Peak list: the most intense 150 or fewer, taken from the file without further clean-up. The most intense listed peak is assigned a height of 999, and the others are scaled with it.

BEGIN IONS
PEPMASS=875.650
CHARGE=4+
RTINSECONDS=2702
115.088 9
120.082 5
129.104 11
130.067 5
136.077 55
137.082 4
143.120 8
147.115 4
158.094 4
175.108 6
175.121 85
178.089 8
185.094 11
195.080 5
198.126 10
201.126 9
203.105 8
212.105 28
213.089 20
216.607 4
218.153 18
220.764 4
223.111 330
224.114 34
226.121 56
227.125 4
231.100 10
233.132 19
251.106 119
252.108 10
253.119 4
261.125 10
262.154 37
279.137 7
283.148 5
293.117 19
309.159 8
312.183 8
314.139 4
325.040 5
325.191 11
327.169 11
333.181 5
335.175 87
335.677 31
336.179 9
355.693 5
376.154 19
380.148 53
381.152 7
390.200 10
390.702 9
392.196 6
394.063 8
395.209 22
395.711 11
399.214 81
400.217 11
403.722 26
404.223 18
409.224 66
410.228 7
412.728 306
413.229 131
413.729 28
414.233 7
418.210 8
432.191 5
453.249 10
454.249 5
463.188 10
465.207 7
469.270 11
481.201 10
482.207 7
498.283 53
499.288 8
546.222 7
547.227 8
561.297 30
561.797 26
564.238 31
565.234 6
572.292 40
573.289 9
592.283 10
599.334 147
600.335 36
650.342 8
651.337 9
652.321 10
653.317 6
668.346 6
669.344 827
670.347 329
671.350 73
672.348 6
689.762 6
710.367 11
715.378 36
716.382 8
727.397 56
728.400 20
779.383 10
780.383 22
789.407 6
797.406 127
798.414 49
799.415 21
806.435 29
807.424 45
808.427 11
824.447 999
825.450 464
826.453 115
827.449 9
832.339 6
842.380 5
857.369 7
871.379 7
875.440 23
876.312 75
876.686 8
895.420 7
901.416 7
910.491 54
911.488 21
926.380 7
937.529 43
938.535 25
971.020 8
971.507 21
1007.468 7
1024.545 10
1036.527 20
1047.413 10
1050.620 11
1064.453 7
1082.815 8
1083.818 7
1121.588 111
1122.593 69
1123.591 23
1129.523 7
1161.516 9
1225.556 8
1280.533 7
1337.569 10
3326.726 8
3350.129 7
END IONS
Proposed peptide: GEYPDYQQWM(ox)GLSDSIRSC(cam)C(cam)LIPQTVSHR
Confidence: fairly high, 90%
Modified residues: oxidation on M10, carbamidomethylation on C19 and carbamidomethylation on C20; Elemental formula: C149H227N43O49S3; Calculated mass: 3498.5755 Da; Backbone bonds with an ion: 10 of 28; Source protein: Gamma-crystallin C (CRYGC, P07315); Organism: Homo sapiens; Order not shown by the fragments: G1-G11, L12-C20
Annotated peaks:
  175.121 y1
  312.183 y2
  399.214 y3
  498.283 y4
  599.334 y5
  727.397 y6
  824.447 y7
  412.728 y7++
  937.529 y8
  469.270 y8++
  1050.620 y9
  710.367 y18+++
  158.094 y1-NH3
  806.435 y7-H2O
  807.424 y7-NH3
  403.722 y7-H2O++
  185.094 internal PD-CO
  198.126 internal PQ-CO
  201.126 internal LS
  213.089 internal PD
  226.121 internal PQ
  233.132 internal YP-CO
  261.125 internal YP
  293.117 internal EY
  309.159 internal PQT-H2O
  327.169 internal PQT
  376.154 internal YPD
  136.077 immonium Y
  137.082 immonium Y isotope
  227.125 internal PQ isotope
  400.217 y3 isotope
  404.223 y7-H2O++ isotope
  413.229 y7++ isotope
  413.729 y7++ 2nd isotope
  414.233 y7++ 3rd isotope
  499.288 y4 isotope
  600.335 y5 isotope
  728.400 y6 isotope
  808.427 y7-NH3 isotope
  825.450 y7 isotope
  826.453 y7 2nd isotope
  827.449 y7 3rd isotope
  938.535 y8 isotope

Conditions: Taxon: Homo sapiens. Proteins were subjected to digestion with trypsin. The spectra were recorded with HCD fragmentation.